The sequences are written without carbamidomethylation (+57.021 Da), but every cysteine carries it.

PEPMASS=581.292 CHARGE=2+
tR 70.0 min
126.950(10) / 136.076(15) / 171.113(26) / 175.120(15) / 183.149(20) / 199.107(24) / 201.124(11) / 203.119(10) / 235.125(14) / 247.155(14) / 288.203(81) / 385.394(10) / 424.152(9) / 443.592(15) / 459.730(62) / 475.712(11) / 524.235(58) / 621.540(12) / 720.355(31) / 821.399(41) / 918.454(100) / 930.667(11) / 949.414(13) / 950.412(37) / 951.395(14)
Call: SGVPTETSDLR
Match confidence: very high
Other contenders: -
PTMs: none; Formula: C47H80N14O20; Monoisotopic mass: 1160.5673 Da; Bond coverage: 5 of 10; Neutral mass: 1160.569 Da; Stretches of unproven order: S1-V3, E6-D9
Peak assignments: 175.120 y1, 288.203 y2, 720.355 y6, 821.399 y7, 918.454 y8, 459.730 y8++, 171.113 int(PT-CO), 199.107 int(PT)

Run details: The sample was taken from Physcomitrium patens. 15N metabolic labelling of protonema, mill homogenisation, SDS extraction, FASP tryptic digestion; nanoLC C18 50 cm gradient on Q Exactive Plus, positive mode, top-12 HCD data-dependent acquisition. Sample conditions: material: protonema; treatment: low light; mixed genotypes: wild type background (plastid roGFP2 sensor line) and gr1 knockout. The protein sample was treated with trypsin for digestion. Spectra were acquired by HCD fragmentation.